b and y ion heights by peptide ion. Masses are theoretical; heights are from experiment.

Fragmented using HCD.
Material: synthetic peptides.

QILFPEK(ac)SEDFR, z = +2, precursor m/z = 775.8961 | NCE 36
175.119 130 y1
242.150 460 b2
322.187 939 y2
355.234 230 b3
437.214 70 y3
502.302 20 b4
525.249 120 y8 2+
566.257 30 y4
653.289 130 y5
823.394 200 y6
952.437 110 y7
1049.490 999 y8
1196.558 260 y9
1309.642 230 y10

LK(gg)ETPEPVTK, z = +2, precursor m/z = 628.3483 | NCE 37
147.113 130 y1
248.160 480 y2
347.229 50 y3
356.229 90 b2
406.711 10 b6 2+
444.282 999 y4
485.272 100 b3
571.806 60 y9 2+
573.324 40 y5
586.320 90 b4
670.377 500 y6
771.425 300 y7
812.415 140 b6
900.467 310 y8
1008.536 10 b8
1142.605 40 y9

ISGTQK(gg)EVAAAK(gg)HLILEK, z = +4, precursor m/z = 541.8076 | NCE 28
147.113 80 y1
201.123 180 b2
258.145 30 b3
276.155 30 y2
365.198 20 b6 2+
376.737 20 y6 2+
389.239 70 y3
403.243 20 y10 3+
429.719 30 b7 2+
479.254 30 b8 2+
487.251 30 b5
497.806 30 y7 2+
502.324 50 y4
533.324 90 y8 2+
559.993 50 y13 3+
568.843 220 y9 2+
602.679 60 y14 3+
604.362 569 y10 2+
615.408 30 y5
630.358 60 b16 3+
636.362 110 y15 3+
653.896 270 y11 2+
655.369 370 y16 3+
684.380 999 y17 3+
718.417 210 y12 2+
729.389 30 b6
752.466 60 y6
839.486 120 y13 2+
858.432 70 b7

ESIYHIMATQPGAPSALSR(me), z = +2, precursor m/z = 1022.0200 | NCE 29
189.135 50 y1
276.167 30 y2
630.288 470 b5
644.373 240 y6
743.372 529 b6
772.431 30 y8
775.909 150 y15 2+
857.441 100 y16 2+
869.484 999 y9
874.413 200 b7
945.450 190 b8
997.543 220 y10
1046.498 90 b9
1098.590 300 y11
1169.627 310 y12
1174.556 230 b10
1300.668 739 y13
1413.752 310 y14
1550.811 40 y15